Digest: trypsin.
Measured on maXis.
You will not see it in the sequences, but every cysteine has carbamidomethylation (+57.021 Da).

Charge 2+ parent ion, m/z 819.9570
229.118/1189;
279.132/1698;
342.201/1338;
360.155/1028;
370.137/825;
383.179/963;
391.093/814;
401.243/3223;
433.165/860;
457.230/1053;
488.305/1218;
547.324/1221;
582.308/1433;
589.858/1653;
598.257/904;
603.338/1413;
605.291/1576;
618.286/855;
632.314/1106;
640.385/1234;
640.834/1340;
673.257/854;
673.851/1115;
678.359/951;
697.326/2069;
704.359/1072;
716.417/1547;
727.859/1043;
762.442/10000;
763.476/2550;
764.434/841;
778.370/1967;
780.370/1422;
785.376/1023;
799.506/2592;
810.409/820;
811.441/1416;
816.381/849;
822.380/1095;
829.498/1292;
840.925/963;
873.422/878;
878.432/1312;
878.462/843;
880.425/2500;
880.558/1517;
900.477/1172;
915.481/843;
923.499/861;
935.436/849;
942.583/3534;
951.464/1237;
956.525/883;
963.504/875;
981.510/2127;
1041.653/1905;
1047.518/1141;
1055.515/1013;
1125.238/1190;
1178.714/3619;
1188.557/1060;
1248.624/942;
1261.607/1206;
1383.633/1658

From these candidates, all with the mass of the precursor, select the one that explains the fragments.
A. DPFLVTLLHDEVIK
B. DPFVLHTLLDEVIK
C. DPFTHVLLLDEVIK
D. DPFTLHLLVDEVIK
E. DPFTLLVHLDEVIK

C, i.e. DPFTHVLLLDEVIK. b and y ions matched: 6 for A, 10 for B, 16 for C, 8 for D and 10 for E.

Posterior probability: 0.99
Assigned peaks:
ion	m/z
y4	488.305
y5 +D	603.338
y6 +L	716.417
y7 +L	829.498
y8 +L	942.583
y9 +V	1041.653
y10 +H	1178.714
y10++	589.858
y11++ +T	640.385
y13++ +PF	762.442
b3 +DPF	360.155
b5 +TH	598.257
b6 +V	697.326
b7 +L	810.409
b8 +L	923.499
b11++ +LDE	640.834
precursor-NH3++	811.441
int. LLD	342.201
int. LDEV	457.230